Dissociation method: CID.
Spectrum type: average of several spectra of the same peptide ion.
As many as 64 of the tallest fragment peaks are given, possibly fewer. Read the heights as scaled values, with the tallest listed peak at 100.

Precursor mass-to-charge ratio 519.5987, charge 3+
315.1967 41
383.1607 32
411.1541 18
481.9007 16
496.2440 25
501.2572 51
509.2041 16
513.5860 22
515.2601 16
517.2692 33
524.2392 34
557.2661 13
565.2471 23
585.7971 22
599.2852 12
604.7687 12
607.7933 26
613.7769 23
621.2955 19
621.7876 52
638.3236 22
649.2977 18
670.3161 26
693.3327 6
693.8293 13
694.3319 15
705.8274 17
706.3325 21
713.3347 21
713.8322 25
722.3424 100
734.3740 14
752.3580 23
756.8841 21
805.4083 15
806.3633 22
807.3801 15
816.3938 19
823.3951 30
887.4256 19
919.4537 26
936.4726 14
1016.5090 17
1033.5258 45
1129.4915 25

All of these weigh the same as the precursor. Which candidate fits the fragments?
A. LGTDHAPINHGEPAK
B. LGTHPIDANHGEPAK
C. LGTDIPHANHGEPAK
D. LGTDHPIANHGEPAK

LGTDHPIANHGEPAK, listed as D. b and y ions matched: 16 for A, 14 for B, 15 for C and 20 for D.

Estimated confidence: confident
Peak labels: 315.1967 y3 | 501.2572 y5 | 638.3236 y6 | 752.3580 y7 | 823.3951 y8 | 936.4726 y9 | 1033.5258 y10 | 517.2692 y10^2 | 585.7971 y11^2 | 693.8293 y13^2 | 722.3424 y14^2 | 481.9007 y14^3 | 524.2392 b5 | 621.2955 b6 | 734.3740 b7 | 805.4083 b8 | 919.4537 b9 | 557.2661 b11^2 | 621.7876 b12^2 | 670.3161 b13^2 | 705.8274 b14^2 | 806.3633 y8-17 | 1016.5090 y10-17 | 713.3347 y14-18^2 | 713.8322 y14-17^2 | 496.2440 a5 | 513.5860 prec-18^3 | 411.1541 int GTDH | 694.3319 y13^2 13C | 706.3325 b14^2 13C | 807.3801 y8-17 13C